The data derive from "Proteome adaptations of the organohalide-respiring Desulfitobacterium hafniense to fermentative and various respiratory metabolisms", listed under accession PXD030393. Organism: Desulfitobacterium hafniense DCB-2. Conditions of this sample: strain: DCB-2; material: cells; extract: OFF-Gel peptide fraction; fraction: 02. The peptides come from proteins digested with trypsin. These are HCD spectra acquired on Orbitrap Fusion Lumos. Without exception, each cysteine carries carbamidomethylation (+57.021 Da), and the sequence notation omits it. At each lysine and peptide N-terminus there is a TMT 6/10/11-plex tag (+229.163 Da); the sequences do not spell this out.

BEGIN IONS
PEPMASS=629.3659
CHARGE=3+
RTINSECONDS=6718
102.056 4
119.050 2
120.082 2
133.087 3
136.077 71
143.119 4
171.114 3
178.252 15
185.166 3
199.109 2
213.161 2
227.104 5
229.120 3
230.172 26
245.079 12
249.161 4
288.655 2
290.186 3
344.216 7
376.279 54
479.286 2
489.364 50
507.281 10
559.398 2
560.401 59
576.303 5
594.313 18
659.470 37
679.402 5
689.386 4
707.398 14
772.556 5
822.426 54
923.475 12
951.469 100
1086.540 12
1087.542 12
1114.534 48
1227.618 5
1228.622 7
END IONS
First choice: NYSLDEYIVALK, secure
Monoisotopic mass: 1885.0603 Da; Error: +8.3 ppm; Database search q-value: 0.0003; Species: Desulfitobacterium hafniense
Peak assignments: 102.056 [E immonium], 136.077 [Y immonium], 143.119 [internal VA-CO], 171.114 [internal VA], 185.166 [internal IV-CO], 213.161 [internal IV], 229.120 [internal LD], 230.172 [tag ion], 245.079 [internal DE], 344.216 [b1], 376.279 [y1], 479.286 [a2], 489.364 [y2], 507.281 [b2], 560.401 [y3], 576.303 [b3-H2O], 594.313 [b3], 659.470 [y4], 679.402 [a4], 689.386 [b4-H2O], 707.398 [b4], 772.556 [y5], 822.426 [b5], 923.475 [a6], 951.469 [b6], 1086.540 [a7], 1087.542 [a7 isotope], 1114.534 [b7], 1227.618 [b8], 1228.622 [b8 isotope]